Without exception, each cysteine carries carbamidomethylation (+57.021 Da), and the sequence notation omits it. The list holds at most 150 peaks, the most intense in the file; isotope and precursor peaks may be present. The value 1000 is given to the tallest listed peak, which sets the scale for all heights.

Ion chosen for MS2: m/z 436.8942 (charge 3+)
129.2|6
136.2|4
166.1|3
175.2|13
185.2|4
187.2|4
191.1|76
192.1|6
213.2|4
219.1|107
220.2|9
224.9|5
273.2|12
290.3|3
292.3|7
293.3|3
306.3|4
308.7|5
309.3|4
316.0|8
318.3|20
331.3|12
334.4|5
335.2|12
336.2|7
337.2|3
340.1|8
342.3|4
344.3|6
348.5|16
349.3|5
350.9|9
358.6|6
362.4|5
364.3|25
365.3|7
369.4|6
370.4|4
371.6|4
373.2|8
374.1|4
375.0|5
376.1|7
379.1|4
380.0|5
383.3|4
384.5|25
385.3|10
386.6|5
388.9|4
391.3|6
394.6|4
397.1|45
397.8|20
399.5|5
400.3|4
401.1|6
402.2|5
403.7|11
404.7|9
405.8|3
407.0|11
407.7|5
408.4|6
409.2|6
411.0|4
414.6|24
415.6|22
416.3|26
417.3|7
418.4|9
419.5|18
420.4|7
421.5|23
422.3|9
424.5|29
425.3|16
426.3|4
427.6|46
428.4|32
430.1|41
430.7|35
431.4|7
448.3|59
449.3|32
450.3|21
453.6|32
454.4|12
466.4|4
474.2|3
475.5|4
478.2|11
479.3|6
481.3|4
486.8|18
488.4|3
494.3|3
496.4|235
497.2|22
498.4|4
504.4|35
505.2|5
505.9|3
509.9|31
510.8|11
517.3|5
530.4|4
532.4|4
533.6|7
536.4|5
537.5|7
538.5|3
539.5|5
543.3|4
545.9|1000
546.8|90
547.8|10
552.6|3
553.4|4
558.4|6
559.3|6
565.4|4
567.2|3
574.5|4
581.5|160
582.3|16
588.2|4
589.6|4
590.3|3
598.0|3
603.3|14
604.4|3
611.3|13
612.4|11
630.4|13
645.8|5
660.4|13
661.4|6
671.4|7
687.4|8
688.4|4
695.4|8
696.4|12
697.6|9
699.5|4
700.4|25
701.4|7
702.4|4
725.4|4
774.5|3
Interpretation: FAVYKPEANNR [almost certain, 99%]
Mass error: -1.1 ppm; Share of listed intensity explained: 53%; Cleavages seen: 5 of 10; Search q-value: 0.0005; Species: Magallana gigas; Residues whose order the peaks leave open: P6-R11
Marked peaks:
ion	m/z
a2+	191.1
b2+	219.1
b3+	318.3
y7++	414.6
y8++	496.4
y9++	545.9
y10++	581.5
y6+	700.4
y6+ M+1	701.4

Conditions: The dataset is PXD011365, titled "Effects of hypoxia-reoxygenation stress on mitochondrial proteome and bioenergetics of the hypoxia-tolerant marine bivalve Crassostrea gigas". Derived from Magallana gigas. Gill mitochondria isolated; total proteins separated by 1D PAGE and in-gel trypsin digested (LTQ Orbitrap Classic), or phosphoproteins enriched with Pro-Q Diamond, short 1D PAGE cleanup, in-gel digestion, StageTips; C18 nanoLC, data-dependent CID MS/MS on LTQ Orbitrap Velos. Recorded for this sample: material: gill mitochondria; extract: phosphoprotein-enriched mitochondrial proteins. Proteolysis: trypsin. MS2 resolution: low (0.5 m/z tolerance).